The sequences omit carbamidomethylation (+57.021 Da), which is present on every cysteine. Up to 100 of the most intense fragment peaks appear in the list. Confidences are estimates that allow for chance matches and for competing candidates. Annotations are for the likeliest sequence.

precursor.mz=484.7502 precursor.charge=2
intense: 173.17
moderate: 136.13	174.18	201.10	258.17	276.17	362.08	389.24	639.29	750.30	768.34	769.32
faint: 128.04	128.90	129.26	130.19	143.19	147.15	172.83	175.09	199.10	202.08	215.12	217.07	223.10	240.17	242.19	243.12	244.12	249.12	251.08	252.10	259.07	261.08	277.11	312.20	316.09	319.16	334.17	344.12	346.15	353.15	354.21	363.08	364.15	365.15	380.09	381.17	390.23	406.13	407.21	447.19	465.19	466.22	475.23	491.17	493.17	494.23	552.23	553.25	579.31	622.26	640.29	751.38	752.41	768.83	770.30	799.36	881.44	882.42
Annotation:
147.15 → y(1) +K
276.17 → y(2) +E
389.24 → y(3) +L
639.29 → y(5) +SY
768.34 → y(6) +E
201.10 → b(2) +SL
258.17 → y(2)-H2O
750.30 → y(6)-H2O
173.17 → a(2)
136.13 → immonium Y
390.23 → y(3) 13C
Peptide matches: {"SLESYLEK": "99%"}
Mods: none
Formula: C43H69N9O16
Theoretical neutral mass: 967.4862 Da
Precursor mass error: -0.4 ppm
Matched intensity: 55%
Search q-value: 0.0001
Taxon: Trichodesmium erythraeum
Precursor neutral mass: 967.486 Da
Order not shown by the fragments: S1-L2, S4-Y5

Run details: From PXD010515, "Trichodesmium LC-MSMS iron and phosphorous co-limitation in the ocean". Taxonomy: Trichodesmium erythraeum IMS101. Recorded for this sample: strain: IMS101. Protease used: trypsin. The instrument in this experiment was Orbitrap Fusion. The fragment scans are low resolution (about ±0.5 m/z).